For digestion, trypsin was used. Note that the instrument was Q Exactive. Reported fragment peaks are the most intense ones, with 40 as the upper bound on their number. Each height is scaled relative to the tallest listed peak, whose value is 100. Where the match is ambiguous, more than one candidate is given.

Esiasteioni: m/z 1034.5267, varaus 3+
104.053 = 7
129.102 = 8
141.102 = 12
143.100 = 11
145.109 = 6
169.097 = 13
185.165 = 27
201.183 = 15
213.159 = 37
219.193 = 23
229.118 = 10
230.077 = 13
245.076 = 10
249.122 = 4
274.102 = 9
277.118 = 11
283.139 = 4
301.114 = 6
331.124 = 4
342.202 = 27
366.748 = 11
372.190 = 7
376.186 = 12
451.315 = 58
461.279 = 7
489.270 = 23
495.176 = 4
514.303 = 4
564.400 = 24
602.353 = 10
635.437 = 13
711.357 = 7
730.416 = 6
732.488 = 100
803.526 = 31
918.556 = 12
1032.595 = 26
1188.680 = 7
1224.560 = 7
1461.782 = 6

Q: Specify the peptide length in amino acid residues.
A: It has 26 residues.

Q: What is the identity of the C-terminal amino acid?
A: K, that is, lysine.

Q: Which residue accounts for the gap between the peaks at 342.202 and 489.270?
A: The interval measures 147.068 and matches phenylalanine (F), residue mass 147.068.

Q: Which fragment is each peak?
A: 104.053 [Imm-M], 141.102 [internal AP-CO], 169.097 [internal AP], 185.165 [a(2)], 213.159 [b(2)], 229.118 [internal VE], 230.077 [internal ND], 245.076 [internal DE], 249.122 [internal EF-CO], 274.102 [internal TGD], 277.118 [internal EF], 301.114 [internal NDA], 331.124 [internal TGDG], 342.202 [b(3)], 366.748 [y(4)^2], 376.186 [internal VEF], 451.315 [y(1)], 489.270 [b(4)], 564.400 [y(2)], 602.353 [b(5)], 635.437 [y(3)], 730.416 [b(6)], 732.488 [y(4)], 803.526 [y(5)], 918.556 [y(6)], 1032.595 [y(7)], 1188.680 [y(9)], 1461.782 [y(12)]

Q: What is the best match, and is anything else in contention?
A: IVEFLQSFDEITAM(ox)TGDGVNDAPALK(itraq8), 99%

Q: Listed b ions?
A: b2, b3, b4, b5 and b6.

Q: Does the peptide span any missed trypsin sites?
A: There are none.

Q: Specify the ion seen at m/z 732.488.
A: The peak at m/z 732.488 is y(4): the last 4 residues (PALK), charge 1+.